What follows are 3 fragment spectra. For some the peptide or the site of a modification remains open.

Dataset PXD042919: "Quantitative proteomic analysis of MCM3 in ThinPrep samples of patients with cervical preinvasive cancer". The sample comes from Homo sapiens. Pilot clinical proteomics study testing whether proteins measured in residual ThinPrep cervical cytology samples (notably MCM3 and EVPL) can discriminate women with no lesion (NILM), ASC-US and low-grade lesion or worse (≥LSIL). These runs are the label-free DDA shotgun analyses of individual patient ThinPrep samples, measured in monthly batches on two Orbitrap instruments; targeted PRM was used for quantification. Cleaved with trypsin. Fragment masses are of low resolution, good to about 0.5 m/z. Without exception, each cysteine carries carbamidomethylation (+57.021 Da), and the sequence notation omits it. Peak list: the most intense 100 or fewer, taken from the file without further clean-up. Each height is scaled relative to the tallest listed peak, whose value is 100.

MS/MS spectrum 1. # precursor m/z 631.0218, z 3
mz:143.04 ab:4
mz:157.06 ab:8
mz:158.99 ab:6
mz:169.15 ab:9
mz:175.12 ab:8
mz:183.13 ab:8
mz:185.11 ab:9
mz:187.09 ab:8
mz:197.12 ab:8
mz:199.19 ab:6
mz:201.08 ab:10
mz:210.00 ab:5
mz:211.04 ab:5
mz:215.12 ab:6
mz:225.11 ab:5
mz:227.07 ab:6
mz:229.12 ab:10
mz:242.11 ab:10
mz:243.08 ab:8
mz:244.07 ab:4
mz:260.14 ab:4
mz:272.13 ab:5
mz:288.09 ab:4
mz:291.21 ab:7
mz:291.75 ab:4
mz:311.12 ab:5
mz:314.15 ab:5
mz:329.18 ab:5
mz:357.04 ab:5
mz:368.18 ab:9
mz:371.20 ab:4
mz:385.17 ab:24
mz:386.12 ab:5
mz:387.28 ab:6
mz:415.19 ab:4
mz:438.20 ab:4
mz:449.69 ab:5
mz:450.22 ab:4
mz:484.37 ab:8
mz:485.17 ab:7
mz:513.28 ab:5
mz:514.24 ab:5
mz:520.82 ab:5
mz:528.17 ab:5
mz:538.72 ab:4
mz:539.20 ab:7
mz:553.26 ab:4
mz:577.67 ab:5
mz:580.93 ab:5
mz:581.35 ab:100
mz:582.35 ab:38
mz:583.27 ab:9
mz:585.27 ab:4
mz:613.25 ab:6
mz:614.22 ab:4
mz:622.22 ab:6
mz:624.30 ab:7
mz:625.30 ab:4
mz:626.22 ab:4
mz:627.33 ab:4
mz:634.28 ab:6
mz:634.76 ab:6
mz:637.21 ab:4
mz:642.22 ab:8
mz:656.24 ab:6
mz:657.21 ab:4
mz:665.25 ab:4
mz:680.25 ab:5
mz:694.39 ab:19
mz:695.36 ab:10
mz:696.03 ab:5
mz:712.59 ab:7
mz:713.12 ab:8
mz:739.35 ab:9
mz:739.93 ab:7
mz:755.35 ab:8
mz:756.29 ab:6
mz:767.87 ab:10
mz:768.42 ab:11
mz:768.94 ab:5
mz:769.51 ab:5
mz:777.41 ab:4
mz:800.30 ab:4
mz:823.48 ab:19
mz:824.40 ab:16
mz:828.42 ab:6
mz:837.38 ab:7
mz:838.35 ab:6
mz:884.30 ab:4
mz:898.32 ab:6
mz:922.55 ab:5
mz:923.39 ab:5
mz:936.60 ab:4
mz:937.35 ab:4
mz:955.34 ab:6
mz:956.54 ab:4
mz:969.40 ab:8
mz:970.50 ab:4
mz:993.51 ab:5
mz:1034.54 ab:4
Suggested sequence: no reliable match

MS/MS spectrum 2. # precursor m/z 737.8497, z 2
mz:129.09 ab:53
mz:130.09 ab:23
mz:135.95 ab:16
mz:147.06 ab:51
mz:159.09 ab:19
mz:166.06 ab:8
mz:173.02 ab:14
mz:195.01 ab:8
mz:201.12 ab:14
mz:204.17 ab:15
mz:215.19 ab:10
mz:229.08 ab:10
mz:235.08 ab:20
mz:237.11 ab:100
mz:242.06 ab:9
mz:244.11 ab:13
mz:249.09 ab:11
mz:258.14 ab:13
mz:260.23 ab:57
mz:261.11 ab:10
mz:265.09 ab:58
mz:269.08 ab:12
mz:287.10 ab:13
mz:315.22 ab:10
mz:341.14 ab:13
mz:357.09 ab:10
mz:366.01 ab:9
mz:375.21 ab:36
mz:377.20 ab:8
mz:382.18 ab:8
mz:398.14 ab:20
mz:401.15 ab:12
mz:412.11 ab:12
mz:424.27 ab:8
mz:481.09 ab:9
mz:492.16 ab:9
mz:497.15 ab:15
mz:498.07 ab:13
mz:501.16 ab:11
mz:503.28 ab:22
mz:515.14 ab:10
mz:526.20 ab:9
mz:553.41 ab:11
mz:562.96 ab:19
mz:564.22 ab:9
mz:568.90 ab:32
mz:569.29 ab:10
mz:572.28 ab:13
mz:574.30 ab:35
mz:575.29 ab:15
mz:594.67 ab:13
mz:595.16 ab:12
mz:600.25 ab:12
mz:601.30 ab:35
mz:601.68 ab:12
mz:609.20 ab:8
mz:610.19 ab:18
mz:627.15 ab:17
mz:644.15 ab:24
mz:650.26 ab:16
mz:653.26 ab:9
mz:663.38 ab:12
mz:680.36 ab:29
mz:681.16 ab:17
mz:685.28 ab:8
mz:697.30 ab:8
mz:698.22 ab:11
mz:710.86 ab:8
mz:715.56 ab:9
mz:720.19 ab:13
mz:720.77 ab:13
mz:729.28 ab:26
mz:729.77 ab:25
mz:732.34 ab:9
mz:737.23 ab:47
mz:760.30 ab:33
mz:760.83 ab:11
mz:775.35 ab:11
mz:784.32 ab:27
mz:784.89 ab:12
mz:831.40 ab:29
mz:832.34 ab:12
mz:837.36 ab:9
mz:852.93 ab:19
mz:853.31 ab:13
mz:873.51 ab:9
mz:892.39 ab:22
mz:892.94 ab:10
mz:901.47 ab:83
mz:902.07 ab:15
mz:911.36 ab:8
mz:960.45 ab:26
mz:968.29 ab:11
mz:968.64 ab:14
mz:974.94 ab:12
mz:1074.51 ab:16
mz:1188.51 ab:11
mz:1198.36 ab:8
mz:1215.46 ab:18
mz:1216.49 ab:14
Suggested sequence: DGNNNEAWAKDLK
Certainty: 99%
Lower-ranked matches: n/a
Theoretical neutral mass: 1473.6848 Da | Matched intensity: 38% | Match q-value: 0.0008 | Stretches of unproven order: none
Identified fragments:
- 901.47: b8
- 260.23: y2
- 129.09: y1-H2O
- 147.06: y1
- 375.21: y3
- 574.30: y5
- 760.30: y6
- 680.36: y12²⁺
- 831.40: y7
- 960.45: y8
- 644.15: b6
- 503.28: y4
- 159.09: immonium W
- 1215.46: b11
- 627.15: b6-NH3
- 1074.51: y9
- 575.29: y5 M+1
- 497.15: b5-H2O
- 1216.49: b11 M+1
- 173.02: b2
- 287.10: b3
- 832.34: y7 M+1
- 269.08: b3-H2O
- 401.15: b4
- 698.22: b7-NH3
- 1188.51: y10
- 515.14: b5

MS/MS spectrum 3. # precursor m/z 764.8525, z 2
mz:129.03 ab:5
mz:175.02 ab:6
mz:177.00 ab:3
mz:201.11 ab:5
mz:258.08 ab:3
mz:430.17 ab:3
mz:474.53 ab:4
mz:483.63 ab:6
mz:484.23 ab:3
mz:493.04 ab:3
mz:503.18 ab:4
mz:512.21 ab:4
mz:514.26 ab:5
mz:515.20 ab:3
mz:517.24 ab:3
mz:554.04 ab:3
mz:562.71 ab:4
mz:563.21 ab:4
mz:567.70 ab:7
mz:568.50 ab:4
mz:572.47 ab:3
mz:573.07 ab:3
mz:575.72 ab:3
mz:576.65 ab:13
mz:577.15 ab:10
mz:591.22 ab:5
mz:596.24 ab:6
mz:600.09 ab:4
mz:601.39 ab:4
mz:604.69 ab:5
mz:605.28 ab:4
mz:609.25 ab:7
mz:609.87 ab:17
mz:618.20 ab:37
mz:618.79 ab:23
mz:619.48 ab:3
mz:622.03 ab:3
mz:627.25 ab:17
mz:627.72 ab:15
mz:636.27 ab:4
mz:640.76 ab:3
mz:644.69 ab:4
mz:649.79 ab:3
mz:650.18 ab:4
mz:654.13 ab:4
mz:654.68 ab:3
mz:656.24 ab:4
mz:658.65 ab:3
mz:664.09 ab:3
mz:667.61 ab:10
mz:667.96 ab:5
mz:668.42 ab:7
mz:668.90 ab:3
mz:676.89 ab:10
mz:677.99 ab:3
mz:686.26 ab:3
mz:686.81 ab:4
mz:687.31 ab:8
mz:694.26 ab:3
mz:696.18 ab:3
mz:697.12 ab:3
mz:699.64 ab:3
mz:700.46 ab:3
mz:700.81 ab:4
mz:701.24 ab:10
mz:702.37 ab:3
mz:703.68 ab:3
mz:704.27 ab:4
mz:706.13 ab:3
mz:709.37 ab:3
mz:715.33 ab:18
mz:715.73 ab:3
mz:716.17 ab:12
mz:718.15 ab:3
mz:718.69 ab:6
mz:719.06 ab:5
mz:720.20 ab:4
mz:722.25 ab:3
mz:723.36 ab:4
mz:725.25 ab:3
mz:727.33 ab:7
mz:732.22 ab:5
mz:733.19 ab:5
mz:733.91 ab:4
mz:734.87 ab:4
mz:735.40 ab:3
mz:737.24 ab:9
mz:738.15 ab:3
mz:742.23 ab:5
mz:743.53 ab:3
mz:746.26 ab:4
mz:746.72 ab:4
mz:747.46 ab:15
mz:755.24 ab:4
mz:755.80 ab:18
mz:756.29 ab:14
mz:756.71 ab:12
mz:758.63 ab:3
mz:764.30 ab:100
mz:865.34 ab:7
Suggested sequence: EQDRAHQTGETVTG
Certainty: 99%
Lower-ranked matches: n/a
Theoretical neutral mass: 1527.6914 Da | Matched intensity: 11% | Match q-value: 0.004 | Stretches of unproven order: E1-A5, G9-V12, T13-G14
Identified fragments:
- 755.80: prec-H2O²⁺
- 627.25: b11²⁺ or y12-H2O²⁺
- 737.24: b6
- 865.34: b7
- 563.21: y6
- 512.21: b4-NH3
- 600.09: b5
- 709.37: a6
- 738.15: b6 M+1
- 177.00: y2